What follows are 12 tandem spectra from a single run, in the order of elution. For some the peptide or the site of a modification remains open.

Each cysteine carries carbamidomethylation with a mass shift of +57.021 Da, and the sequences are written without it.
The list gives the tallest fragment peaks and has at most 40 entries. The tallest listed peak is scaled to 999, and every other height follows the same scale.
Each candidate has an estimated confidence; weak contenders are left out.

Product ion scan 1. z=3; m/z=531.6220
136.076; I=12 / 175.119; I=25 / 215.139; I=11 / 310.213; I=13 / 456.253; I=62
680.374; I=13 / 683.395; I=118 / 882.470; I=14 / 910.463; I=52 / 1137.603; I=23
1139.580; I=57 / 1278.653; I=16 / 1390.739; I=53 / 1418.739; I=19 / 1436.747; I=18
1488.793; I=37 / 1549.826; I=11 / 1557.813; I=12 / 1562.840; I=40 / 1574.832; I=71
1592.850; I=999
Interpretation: SPLRPETEARPPSR 0.90
Elemental formula: C67H113N23O22
Backbone bonds with an ion: 5 of 13
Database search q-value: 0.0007
Termini: one end was not made by the enzyme
Order not fixed by the main ion series: S1-R4, P5-E6, T7-E8, A9-R10, P11-S13
Matched peaks:
175.12 → y1+
456.25 → y4+
683.40 → y6+
1139.58 → y10+
680.37 → b6+
910.46 → b8+
1137.60 → b10+
1418.74 → b13+
1278.65 → y11-NH3+
1488.79 → y13-NH3+
882.47 → a8+
1390.74 → a13+
1592.85 → p+

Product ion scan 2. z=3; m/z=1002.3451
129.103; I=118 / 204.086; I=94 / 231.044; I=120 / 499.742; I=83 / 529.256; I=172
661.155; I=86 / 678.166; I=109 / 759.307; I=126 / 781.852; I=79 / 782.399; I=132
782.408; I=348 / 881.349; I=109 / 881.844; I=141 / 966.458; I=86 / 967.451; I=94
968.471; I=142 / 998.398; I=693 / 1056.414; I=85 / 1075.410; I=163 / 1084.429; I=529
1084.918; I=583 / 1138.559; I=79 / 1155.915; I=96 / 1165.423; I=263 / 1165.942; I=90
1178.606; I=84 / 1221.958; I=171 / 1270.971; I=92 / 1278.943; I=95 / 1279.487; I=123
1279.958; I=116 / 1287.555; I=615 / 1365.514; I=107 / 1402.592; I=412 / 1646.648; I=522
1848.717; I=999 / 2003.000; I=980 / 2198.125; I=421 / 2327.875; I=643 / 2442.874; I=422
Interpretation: CN(deam)GDN(deam)DCGDFSDEDDCESEPRPPCR 0.95
Elemental formula: C113H165N35O54S4
Backbone bonds with an ion: 13 of 24
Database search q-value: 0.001
Order not fixed by the main ion series: C1-N5, G8-D9, C16-E17, S18-E19, P20-R21, P22-R25
Matched peaks:
529.26 → y4+
782.41 → y6+
499.74 → y8++
1287.56 → y10+
1402.59 → y11+
759.31 → y12++
1646.65 → y13+
881.35 → y14++
1848.72 → y15+
998.40 → y16++
1084.43 → y18++
2327.88 → y19+
2442.87 → y20+
1221.96 → y20++
678.17 → b6+
1075.41 → y18-H2O++
1155.92 → y19-NH3++
1270.97 → y21-NH3++
881.84 → y14++ M+1

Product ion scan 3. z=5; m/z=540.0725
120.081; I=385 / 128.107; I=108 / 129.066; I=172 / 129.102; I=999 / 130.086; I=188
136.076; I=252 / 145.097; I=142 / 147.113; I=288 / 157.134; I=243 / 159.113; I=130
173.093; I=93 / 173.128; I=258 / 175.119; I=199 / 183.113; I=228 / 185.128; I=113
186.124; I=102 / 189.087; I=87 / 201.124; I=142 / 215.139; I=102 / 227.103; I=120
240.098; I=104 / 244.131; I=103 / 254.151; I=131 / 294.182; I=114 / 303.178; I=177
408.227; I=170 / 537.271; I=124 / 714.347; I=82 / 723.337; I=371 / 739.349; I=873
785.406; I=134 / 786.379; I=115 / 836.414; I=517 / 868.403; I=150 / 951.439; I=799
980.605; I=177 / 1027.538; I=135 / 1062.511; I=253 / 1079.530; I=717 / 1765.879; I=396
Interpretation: VTALEQASEPPRPAEHLEPSHDAGR picked at isotope +2 0.90
Elemental formula: C114H180N36O40
Backbone bonds with an ion: 5 of 24
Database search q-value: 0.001
Order not fixed by the main ion series: V1-T2, A3-E9, P10-E18, P19-D22, A23-G24
Matched peaks:
175.12 → y1+
303.18 → y3+
739.35 → y7+
1765.88 → y16+
201.12 → b2+
183.11 → b2-H2O+
254.15 → b3-H2O+
173.13 → a2+

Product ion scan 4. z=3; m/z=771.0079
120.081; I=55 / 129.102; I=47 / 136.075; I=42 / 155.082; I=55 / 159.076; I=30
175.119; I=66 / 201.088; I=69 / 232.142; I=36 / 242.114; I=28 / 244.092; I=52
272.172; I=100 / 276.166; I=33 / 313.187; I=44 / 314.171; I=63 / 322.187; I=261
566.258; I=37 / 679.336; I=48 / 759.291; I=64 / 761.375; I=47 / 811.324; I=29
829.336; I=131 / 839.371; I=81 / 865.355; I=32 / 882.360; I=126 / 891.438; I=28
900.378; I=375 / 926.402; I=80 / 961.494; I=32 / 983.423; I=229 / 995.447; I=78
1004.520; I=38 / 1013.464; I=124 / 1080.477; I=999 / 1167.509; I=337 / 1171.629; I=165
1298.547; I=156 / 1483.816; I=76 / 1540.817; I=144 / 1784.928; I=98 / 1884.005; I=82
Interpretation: TGAGDQGGGQALMSPGSCLEDFR 0.99
Elemental formula: C93H147N29O36S2
Backbone bonds with an ion: 13 of 22
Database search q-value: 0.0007
Termini: one end was not made by the enzyme
Order not fixed by the main ion series: T1-G2, A3-Q10, E20-D21
Matched peaks:
175.12 → y1+
322.19 → y2+
566.26 → y4+
679.34 → y5+
839.37 → y6+
926.40 → y7+
983.42 → y8+
1080.48 → y9+
1167.51 → y10+
1298.55 → y11+
159.08 → b2+
829.34 → b10+
900.38 → b11+
1013.46 → b12+
995.45 → b12-H2O+
155.08 → int. PG
242.11 → int. SPG
244.09 → int. DQ
313.19 → int. QAL
120.08 → immonium F

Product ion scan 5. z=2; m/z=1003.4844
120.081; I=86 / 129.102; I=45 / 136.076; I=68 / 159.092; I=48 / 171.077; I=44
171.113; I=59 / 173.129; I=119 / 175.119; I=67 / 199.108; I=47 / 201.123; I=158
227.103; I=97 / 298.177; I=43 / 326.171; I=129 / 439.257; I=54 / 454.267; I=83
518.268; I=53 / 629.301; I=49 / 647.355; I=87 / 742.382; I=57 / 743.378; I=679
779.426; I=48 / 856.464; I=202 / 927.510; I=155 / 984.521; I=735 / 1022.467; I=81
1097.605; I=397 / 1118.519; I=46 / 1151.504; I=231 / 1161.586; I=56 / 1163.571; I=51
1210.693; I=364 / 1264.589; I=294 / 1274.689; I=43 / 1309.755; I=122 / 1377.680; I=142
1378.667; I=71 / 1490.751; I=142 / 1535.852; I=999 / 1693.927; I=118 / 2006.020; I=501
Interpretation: MGPTELLIEMEDWK(me)GDK 0.30; alternatively MGPTELLIEMEDWKGD(me)K 0.05
Too few site-determining ions to place the modification firmly.
Matched peaks (best match):
647.36 → y5+
1022.47 → y8+
1151.50 → y9+
1264.59 → y10+
1377.68 → y11+
1490.75 → y12+
629.30 → b6+
742.38 → b7+
984.52 → b9+
129.10 → y1-H2O+
159.09 → immonium W

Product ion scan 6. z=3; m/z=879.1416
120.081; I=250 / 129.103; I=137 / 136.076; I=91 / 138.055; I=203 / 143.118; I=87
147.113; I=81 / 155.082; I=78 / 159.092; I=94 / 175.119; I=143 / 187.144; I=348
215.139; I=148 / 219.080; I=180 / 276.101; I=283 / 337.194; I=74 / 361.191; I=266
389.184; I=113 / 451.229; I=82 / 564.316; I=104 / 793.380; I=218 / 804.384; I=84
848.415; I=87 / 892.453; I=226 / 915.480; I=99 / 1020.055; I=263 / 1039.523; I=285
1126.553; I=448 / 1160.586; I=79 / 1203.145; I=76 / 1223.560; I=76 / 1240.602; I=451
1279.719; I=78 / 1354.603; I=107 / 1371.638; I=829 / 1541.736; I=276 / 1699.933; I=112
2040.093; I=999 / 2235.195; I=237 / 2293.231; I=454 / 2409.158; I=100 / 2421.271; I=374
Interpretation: TLEGPVPLEVIVIDQNDN(deam)RPIFR 0.25; alternatively TLEGPVPLEVIVIDQN(deam)DNRPIFR 0.25; alternatively TLEGPVPLEVIVIDQ(deam)NDNRPIFR 0.20
Too few site-determining ions to place the modification firmly.
Matched peaks (best match):
175.12 → y1+
1160.59 → y9+
1699.93 → y14+
1020.06 → y17++
2235.20 → y19+
2421.27 → y21+
215.14 → b2+
451.23 → y7-NH3++
187.14 → a2+
120.08 → immonium F

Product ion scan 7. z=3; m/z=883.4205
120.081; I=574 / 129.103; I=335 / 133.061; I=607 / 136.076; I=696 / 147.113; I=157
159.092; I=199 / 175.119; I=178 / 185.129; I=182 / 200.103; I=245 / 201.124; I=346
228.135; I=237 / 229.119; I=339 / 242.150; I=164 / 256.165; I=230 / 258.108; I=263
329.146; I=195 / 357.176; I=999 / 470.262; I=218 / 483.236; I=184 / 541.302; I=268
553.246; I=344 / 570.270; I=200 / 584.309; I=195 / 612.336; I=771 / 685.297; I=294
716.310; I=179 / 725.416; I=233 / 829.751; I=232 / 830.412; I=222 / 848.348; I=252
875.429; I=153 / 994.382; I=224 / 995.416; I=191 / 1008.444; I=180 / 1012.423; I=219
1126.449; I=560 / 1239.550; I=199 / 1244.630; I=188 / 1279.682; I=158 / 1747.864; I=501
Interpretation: VEQIAAIAQELNELDYYDSHNVN 0.99
Elemental formula: C115H174N30O42
Backbone bonds with an ion: 13 of 22
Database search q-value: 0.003
Termini: one end was not made by the enzyme
Order not fixed by the main ion series: V1-E2, A8-E13, D15-Y16, H20-V22
Matched peaks:
133.06 → y1+
483.24 → y4+
570.27 → y5+
685.30 → y6+
848.35 → y7+
1126.45 → y9+
1239.55 → y10+
229.12 → b2+
357.18 → b3+
470.26 → b4+
541.30 → b5+
612.34 → b6+
725.42 → b7+
329.15 → y3-NH3+
553.25 → y5-NH3+
994.38 → y8-NH3+
201.12 → a2+
185.13 → int. IA
200.10 → int. AQ
228.14 → int. LN
242.15 → int. QI
256.17 → int. IAA
258.11 → int. EQ
136.08 → immonium Y

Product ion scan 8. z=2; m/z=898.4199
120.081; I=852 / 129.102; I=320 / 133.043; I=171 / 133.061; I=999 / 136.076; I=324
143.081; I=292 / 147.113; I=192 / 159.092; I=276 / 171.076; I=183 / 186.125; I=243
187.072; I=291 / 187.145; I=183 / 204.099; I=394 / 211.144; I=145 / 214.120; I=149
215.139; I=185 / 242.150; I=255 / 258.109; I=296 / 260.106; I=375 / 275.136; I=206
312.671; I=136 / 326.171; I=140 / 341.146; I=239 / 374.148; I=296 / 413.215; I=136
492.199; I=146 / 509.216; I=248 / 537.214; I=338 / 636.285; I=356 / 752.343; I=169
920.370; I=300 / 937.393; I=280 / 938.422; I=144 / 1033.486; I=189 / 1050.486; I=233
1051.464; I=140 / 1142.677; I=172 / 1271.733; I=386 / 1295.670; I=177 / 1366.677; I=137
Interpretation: VCNYVN(deam)WIQQ(deam)TIAAN 0.50; alternatively VCNYVN(deam)WIQ(deam)QTIAAN 0.45
Too few site-determining ions to place the modification firmly.
Matched peaks (best match):
133.06 → y1+
204.10 → y2+
275.14 → y3+
260.11 → b2+
374.15 → b3+
537.21 → b4+
636.29 → b5+
937.39 → b7+
1050.49 → b8+
187.07 → y2-NH3+
258.11 → y3-NH3+
920.37 → b7-NH3+
509.22 → a4+
143.08 → int. AA
187.15 → int. TI-CO
215.14 → int. TI
242.15 → int. IQ
133.04 → immonium C(cam)
136.08 → immonium Y
159.09 → immonium W

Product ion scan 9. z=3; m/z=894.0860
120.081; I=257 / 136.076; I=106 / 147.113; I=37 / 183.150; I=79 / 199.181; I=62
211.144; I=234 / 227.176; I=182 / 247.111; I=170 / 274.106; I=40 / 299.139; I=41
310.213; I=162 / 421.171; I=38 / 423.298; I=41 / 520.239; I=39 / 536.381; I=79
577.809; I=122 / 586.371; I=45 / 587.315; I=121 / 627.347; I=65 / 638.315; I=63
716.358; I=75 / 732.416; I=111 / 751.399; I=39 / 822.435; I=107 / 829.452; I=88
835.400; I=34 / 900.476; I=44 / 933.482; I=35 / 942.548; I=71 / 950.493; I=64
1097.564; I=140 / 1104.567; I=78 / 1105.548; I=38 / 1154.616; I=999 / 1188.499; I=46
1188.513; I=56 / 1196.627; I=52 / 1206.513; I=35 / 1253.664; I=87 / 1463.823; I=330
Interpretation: YYGGGYGSTQATFMVFQALAQYQ(deam)K 0.50; alternatively YYGGGYGSTQATFMVFQALAQ(deam)YQK 0.40
Too few site-determining ions to place the modification firmly.
Matched peaks (best match):
147.11 → y1+
638.32 → y5+
751.40 → y6+
822.44 → y7+
950.49 → y8+
1097.56 → y9+
1196.63 → y10+
1206.51 → b12+
1188.50 → b12-H2O+
299.14 → a2+
421.17 → int. QYQ(deam)
120.08 → immonium F
136.08 → immonium Y

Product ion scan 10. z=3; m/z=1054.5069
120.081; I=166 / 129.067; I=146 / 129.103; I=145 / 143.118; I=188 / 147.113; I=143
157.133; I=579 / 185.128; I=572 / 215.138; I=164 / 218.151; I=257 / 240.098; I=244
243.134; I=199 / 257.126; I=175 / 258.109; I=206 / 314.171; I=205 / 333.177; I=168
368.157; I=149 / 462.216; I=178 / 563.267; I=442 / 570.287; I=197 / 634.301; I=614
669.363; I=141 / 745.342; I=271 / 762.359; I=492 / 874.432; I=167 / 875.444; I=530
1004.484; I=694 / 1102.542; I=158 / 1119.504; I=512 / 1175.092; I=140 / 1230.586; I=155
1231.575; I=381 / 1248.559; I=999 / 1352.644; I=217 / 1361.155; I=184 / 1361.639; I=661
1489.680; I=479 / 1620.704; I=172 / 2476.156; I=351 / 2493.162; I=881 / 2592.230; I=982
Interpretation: ALEQQVEEMK(me)TQLEELEDELQATEDAK 0.40; alternatively ALEQQVEEMKTQLE(me)ELEDELQATEDAK 0.10; alternatively ALEQQVEEMKTQLEE(me)LEDELQATEDAK 0.10; alternatively ALEQQVEE(me)MKTQLEELEDELQATEDAK 0.10
Too few site-determining ions to place the modification firmly.
Matched peaks (best match):
147.11 → y1+
218.15 → y2+
333.18 → y3+
462.22 → y4+
563.27 → y5+
634.30 → y6+
762.36 → y7+
875.44 → y8+
1004.48 → y9+
1119.50 → y10+
1248.56 → y11+
1361.64 → y12+
2493.16 → y21+
2592.23 → y22+
185.13 → b2+
314.17 → b3+
570.29 → b5+
669.36 → b6+
129.10 → y1-H2O+
745.34 → y7-NH3+
2476.16 → y21-NH3+
157.13 → a2+
215.14 → int. LE-CO
240.10 → int. EQ-H2O
243.13 → int. LE
257.13 → int. QQ
258.11 → int. EQ

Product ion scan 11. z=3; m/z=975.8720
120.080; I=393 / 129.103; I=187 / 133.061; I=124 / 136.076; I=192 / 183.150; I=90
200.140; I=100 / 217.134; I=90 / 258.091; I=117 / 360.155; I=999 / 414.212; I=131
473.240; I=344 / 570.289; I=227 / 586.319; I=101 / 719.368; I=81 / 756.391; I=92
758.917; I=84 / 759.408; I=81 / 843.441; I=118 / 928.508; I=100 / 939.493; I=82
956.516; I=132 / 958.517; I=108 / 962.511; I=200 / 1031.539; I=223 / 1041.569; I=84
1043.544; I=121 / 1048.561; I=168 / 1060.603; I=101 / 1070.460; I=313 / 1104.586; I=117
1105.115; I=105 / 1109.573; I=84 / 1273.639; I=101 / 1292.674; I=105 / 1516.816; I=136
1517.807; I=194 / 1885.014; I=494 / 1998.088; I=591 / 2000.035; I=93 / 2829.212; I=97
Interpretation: YLHTLQSLSTEKPSTVVLPLPFDLLN 0.90
Elemental formula: C136H217N31O40
Backbone bonds with an ion: 9 of 25
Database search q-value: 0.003
Termini: one end was not made by the enzyme
Order not fixed by the main ion series: Y1-H3, T4-Q6, T10-E11, K12-V17, P19-L25
Matched peaks:
133.06 → y1+
928.51 → y8+
414.21 → b3+
756.39 → b6+
843.44 → b7+
956.52 → b8+
1043.54 → b9+
1273.64 → b11+
1885.01 → b17+
1998.09 → b18+
939.49 → b8-NH3+
360.16 → int. PFD
473.24 → int. LPFD
570.29 → int. PLPFD
586.32 → int. PFDLL
120.08 → immonium F
136.08 → immonium Y

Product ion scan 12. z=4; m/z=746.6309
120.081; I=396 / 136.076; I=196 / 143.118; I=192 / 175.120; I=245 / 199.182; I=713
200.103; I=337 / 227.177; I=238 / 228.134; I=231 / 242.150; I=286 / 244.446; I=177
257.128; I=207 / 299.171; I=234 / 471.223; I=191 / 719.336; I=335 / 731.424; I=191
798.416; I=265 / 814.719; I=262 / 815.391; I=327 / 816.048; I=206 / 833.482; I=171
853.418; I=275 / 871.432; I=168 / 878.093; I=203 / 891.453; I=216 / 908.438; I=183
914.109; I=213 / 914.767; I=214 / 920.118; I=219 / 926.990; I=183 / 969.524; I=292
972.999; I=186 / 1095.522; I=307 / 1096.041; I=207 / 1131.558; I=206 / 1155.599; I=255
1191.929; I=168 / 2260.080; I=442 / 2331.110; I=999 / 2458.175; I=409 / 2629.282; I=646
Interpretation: ILQAVQAAEDAAGQALQQADHTWATVVR with a sodium ion in place of a proton (+21.982 Da); the site is not settled 0.40
Matched peaks:
175.12 → y1+
731.42 → y6+
969.52 → y8+
1155.60 → y10+
798.42 → y14++
2260.08 → y21+
2331.11 → y22+
853.42 → y24+++
2629.28 → y25+
227.18 → b2+
199.18 → a2+
200.10 → int. QA
228.13 → int. VQ
242.15 → int. LQ
299.17 → int. QAV

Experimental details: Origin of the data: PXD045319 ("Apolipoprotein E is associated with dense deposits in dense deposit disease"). This one is from Homo sapiens. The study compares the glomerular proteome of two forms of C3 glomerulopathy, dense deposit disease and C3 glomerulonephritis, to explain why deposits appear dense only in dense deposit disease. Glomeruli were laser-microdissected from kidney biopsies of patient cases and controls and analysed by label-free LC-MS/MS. The sample: material: laser-microdissected glomeruli (FFPE kidney biopsy). Digestion: trypsin.